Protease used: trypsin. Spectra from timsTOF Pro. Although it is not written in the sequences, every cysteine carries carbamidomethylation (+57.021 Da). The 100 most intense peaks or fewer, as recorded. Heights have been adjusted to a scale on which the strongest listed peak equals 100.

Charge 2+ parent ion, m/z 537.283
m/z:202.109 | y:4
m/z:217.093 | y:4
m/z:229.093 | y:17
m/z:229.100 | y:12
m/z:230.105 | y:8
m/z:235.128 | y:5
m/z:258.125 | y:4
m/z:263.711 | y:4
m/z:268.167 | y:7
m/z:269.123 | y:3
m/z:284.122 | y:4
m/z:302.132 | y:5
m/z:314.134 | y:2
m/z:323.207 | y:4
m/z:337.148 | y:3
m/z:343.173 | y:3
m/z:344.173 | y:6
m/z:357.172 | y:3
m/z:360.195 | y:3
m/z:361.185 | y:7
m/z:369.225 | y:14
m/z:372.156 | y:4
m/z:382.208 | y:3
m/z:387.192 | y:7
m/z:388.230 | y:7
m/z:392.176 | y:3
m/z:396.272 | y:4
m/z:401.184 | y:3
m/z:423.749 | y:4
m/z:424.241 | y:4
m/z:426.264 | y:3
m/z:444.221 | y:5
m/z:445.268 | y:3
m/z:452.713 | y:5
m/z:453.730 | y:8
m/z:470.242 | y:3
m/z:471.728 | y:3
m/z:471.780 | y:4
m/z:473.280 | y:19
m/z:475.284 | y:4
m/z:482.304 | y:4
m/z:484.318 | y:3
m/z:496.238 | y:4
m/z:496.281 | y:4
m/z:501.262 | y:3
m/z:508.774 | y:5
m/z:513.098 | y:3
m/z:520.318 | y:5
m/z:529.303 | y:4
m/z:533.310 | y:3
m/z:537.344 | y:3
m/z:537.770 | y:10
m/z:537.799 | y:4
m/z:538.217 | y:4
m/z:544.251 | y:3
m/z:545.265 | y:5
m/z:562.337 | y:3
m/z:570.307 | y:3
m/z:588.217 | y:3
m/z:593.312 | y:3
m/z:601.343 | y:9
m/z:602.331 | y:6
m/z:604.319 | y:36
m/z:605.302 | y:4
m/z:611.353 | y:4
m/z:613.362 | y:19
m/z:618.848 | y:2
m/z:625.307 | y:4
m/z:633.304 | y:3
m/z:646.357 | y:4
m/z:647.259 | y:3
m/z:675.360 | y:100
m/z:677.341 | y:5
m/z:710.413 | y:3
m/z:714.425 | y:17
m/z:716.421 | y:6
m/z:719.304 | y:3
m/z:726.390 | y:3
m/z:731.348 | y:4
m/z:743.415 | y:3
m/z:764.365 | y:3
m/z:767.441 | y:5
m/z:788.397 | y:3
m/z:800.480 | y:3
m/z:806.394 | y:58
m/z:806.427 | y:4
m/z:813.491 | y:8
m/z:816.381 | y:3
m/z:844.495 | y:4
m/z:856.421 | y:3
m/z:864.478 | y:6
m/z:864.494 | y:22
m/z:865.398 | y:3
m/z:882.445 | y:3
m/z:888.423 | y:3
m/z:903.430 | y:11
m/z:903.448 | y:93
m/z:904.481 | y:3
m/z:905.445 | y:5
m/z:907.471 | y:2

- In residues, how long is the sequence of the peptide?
  The peptide is 10 residues long.

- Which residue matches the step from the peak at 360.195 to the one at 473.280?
  The spacing of 113.085 matches leucine or isoleucine (L/I), whose residue mass is 113.084.

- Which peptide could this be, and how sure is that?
  GIPMAMINAR
Match confidence: 0.99

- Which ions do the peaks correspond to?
  360.195,y3 +NAR
473.280,y4 +I
604.319,y5 +M
675.360,y6 +A
806.394,y7 +M
903.448,y8 +P
508.774,y9^2+ +I
268.167,b3 +GIP
470.242,b5 +MA
343.173,y3-17
229.100,int. PM

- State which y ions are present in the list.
  y3, y4, y5, y6, y7, y8 and y9.